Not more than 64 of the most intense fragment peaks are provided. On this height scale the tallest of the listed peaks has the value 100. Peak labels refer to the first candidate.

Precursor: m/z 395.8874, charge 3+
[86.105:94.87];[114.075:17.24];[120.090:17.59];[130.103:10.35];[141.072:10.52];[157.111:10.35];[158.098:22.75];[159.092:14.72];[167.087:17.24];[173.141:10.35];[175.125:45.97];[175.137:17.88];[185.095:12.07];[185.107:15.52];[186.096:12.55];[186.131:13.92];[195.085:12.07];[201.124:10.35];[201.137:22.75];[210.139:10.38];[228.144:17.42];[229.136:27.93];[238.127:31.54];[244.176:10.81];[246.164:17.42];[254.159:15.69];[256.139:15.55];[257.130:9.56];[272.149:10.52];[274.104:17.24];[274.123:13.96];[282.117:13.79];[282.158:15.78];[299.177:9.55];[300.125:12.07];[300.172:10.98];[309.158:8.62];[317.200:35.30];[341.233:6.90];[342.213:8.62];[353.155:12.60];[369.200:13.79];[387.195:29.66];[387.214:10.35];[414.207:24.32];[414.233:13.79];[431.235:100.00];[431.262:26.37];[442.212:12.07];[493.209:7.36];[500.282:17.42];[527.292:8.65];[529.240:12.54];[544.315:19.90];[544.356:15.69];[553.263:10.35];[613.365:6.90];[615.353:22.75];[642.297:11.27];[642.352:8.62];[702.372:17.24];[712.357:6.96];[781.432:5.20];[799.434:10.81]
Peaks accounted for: 431.235 (y4), 544.315 (y5 +I), 615.353 (y6 +A), 702.372 (y7 +S), 799.434 (y8 +P), 201.124 (b2 +LS), 642.297 (b7), 228.144 (y2-H2O), 300.172 (y3-NH3), 414.207 (y4-NH3), 527.292 (y5-NH3), 781.432 (y8-H2O), 553.263 (b6-H2O)
Candidate: LSADPSAINAAR
Estimated probability: 0.90
Formula: C49H84N16O18; Intensity explained: 24%; Order not fixed by the main ion series: L1-S2, A3-D4, N9-R12

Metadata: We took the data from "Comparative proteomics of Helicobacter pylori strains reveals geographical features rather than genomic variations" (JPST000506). Sample details: organism: Helicobacter pylori. Proteins were digested with trypsin.